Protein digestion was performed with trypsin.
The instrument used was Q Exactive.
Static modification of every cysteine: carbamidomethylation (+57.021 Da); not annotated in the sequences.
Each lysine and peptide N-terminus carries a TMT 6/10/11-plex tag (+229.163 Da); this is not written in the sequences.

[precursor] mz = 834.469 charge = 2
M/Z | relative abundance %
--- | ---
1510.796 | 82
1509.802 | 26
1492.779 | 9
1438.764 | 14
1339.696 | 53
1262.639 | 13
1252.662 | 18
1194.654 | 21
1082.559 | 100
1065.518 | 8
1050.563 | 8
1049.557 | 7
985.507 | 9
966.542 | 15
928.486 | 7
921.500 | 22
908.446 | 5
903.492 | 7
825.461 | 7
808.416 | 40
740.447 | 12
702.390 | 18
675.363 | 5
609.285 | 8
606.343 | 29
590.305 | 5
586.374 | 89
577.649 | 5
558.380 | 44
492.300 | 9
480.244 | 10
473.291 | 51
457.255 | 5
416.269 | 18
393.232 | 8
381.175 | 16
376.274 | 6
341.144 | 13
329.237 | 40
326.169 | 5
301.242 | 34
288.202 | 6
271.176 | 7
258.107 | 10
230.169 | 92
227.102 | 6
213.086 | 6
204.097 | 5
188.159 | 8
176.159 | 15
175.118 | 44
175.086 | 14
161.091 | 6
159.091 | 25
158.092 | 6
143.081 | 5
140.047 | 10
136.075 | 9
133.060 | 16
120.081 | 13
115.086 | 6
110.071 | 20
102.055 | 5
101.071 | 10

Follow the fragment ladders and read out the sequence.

Neutral mass 1666.923 Da (precursor m/z 834.469, 2+).

y series, read from the C-terminus, beginning at water plus a proton (19.018):
y1 175.118: +156.100 = R
y2 288.202: +113.084 = L/I
y ion 702.390: +414.188 = a gap (residues unknown)
y ion 928.486: +226.096 = a mass that would fit E + P
y ion 985.507: +57.021 = G
y ion 1082.559: +97.052 = P
y ion 1252.662: +170.103 = a mass that would fit A + V, or G + L/I
y ion 1339.696: +87.034 = S
Gap from the last y ion to MH+: 328.23 = V with the terminal +229.16

Stepping through the b ions from the N-terminus, beginning from a proton (1.007):
b1 329.237: +328.230 = V with the terminal +229.16
b2 416.269: +87.032 = S
b3 473.291: +57.022 = G
b4 586.374: +113.083 = L/I
b6 740.447: +154.073 = a mass that would fit G + P
b8 966.542: +226.095 = a mass that would fit E + P
b10 1194.654: +228.112 = a mass that would fit D + L/I, or E + V, or M + P
(MH+ - H2O) less the final b ion: 455.27 = a gap (residues unknown)

From b 1194.654, y 288.202 and the neutral mass: 186.08 = W

The steps fix VSGLPG<gap 226.095><gap 228.112>WLR, where a mass stands for residues that they leave open. L stands for leucine or isoleucine, which have the same mass.

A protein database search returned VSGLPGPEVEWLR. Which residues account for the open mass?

226.095: PE, 226.095 by calculation
228.112: VE, 228.111 by calculation
Peptide mass: 1666.925 Da (calculated).

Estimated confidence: 99%
What each peak is: 1082.559: y9; 230.169: cleaved tag; 586.374: b4; 1339.696: y12; 473.291: b3; 175.118: y1; 558.380: a4; 329.237: b1; 301.242: a1; 159.091: immonium W; 1194.654: b10; 1252.662: y11; 416.269: b2; 702.390: y5; 381.175: int PGPE; 966.542: b8; 740.447: b6; 480.244: int PGPEV; 985.507: y8; 609.285: int PGPEVE; 271.176: y2-NH3; 928.486: y7; 825.461: prec-H2O(2+); 227.102: int PE; 158.092: y1-NH3; 288.202: y2; 457.255: y3-NH3; 326.169: int PEV; 102.055: immonium E